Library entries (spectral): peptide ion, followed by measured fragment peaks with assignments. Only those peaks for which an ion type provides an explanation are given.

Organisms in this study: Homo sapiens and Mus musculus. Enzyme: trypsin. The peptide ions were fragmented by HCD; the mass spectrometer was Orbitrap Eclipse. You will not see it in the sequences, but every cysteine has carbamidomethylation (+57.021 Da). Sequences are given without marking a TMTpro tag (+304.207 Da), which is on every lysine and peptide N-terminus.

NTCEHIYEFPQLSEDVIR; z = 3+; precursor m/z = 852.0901
120.081/23% "F immonium"
136.076/13% "Y immonium"
158.092/8% "y1-NH3"
175.119/39% "y1"
226.118/27% "internal-PQ"
267.108/7% "internal-EH"
271.176/7% "y2-NH3"
288.203/15% "y2"
305.214/18% "intact tag"
387.272/31% "y3"
419.257/16% "b1"
473.722/87% "b5(2+)"
502.298/13% "y4"
520.304/19% "b2"
530.265/17% "b6(2+)"
652.343/9% "a3"
670.303/9% "internal-PQLSED"
680.335/24% "b3"
718.371/20% "y6"
781.382/24% "a4"
809.378/100% "b4"
831.454/7% "y7"
946.437/14% "b5"
1056.567/50% "y9"
1203.635/21% "y10"
1332.678/16% "y11"
1495.742/29% "y12"
1608.826/8% "y13"
How sure: almost certain

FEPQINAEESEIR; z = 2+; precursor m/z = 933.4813
120.081/10% "F immonium"
158.093/22% "y1-NH3"
175.119/88% "y1"
186.087/12% "internal-NA"
198.124/10% "internal-PQ-CO"
201.087/9% "internal-AE"
217.082/15% "internal-ES"
226.119/79% "internal-PQ"
271.177/23% "y2-NH3"
288.204/100% "y2"
305.215/48% "intact tag"
315.130/10% "internal-NAE"
328.115/13% "internal-EES-H2O"
337.151/31% "internal-EPQ-H2O"
339.203/32% "internal-PQI"
346.124/8% "internal-EES"
355.162/9% "internal-EPQ"
417.247/10% "y3"
424.289/52% "a1"
452.283/70% "b1"
453.246/24% "internal-PQIN"
504.279/59% "y4"
524.284/16% "internal-PQINA"
553.331/27% "a2"
581.326/85% "b2"
633.321/41% "y5"
653.326/11% "internal-PQINAE"
678.380/10% "b3"
762.364/10% "y6"
778.445/8% "a4"
806.437/41% "b4"
833.399/17% "y7"
919.519/9% "b5"
930.416/18% "y8-NH3"
947.443/27% "y8"
1060.527/14% "y9"
1268.618/19% "y11-NH3"
1285.638/89% "y11"
1414.683/11% "y12"
How sure: almost certain

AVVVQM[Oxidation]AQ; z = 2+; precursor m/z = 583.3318
147.076/17% "y1"
191.085/8% "internal-M[Oxidation]A-CO"
201.087/5% "y2-NH3"
218.113/11% "y2"
219.080/4% "internal-M[Oxidation]A"
228.134/7% "internal-VQ"
276.101/3% "internal-QM[Oxidation]"
301.151/3% "y3-CH4SO"
305.214/7% "intact tag"
347.139/2% "y3-H2O"
348.257/4% "a1"
376.252/26% "b1"
447.325/4% "a2"
475.320/52% "b2"
546.393/6% "a3"
574.388/100% "b3"
645.462/5% "a4"
673.456/41% "b4"
801.515/13% "b5"
884.552/2% "b6-CH4SO"
How sure: almost certain

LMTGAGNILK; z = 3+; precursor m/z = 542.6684
159.076/2% "internal-TG"
172.072/8% "internal-GN"
186.087/2% "internal-GAG"
200.139/7% "internal-NI-CO"
228.134/2% "internal-NI"
243.109/4% "internal-AGN"
285.156/2% "internal-GNI"
300.130/2% "internal-GAGN"
305.215/15% "intact tag"
390.304/11% "a1"
418.299/48% "b1"
451.320/98% "y1"
521.345/4% "a2"
549.339/37% "b2"
564.405/100% "y2"
622.392/3% "a3"
632.377/7% "b3-H2O"
650.387/23% "b3"
677.489/7% "y3"
689.398/8% "b4-H2O"
707.409/75% "b4"
750.451/9% "a5"
778.446/26% "b5"
835.467/43% "b6"
921.515/11% "a7"
931.500/2% "b7-H2O"
949.510/53% "b7"
How sure: almost certain